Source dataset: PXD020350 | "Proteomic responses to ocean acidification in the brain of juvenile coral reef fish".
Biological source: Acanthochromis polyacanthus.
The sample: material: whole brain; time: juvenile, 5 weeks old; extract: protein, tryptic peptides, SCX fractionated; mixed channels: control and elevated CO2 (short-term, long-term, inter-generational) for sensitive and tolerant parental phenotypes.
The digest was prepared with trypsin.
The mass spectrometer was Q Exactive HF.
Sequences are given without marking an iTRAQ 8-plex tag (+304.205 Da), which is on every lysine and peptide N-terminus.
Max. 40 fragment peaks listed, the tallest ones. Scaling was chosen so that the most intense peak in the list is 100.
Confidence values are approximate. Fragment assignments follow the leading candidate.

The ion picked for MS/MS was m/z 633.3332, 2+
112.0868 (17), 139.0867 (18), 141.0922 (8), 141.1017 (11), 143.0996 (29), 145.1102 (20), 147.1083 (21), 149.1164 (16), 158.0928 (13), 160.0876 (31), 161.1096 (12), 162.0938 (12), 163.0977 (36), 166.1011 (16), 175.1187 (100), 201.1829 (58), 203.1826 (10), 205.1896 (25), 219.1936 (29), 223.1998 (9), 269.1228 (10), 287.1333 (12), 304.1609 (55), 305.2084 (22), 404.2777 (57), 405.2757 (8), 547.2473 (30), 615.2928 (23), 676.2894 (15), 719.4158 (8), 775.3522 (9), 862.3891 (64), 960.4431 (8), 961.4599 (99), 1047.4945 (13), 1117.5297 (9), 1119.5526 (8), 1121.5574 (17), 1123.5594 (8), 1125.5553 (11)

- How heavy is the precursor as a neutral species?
  The calculation (m/z − 1.00728) × 2 returns 1264.652 Da.

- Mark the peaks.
  y1 175.1187 | y8 862.3891 | b1 404.2777 | y2 304.1609 | y5 547.2473 | immonium R-NH3 112.0868 | y6 676.2894 | y1-NH3 158.0928 | y2-NH3 287.1333 | y7 775.3522 | b4 719.4158

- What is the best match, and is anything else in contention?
  VSVEGGEER (high, 99%)

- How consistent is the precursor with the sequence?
  -3.8 ppm, based on a calculated m/z of 633.3356.

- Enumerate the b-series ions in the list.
  b1 and b4.

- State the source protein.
  Adducin 3 (gamma) a (A0A3Q1EVT6), residues 448 to 456 (other genes whose proteins hold it: 2).

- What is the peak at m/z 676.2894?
  The signal at m/z 676.2894 corresponds to y6, namely the last 6 residues (EGGEER), charge 1+.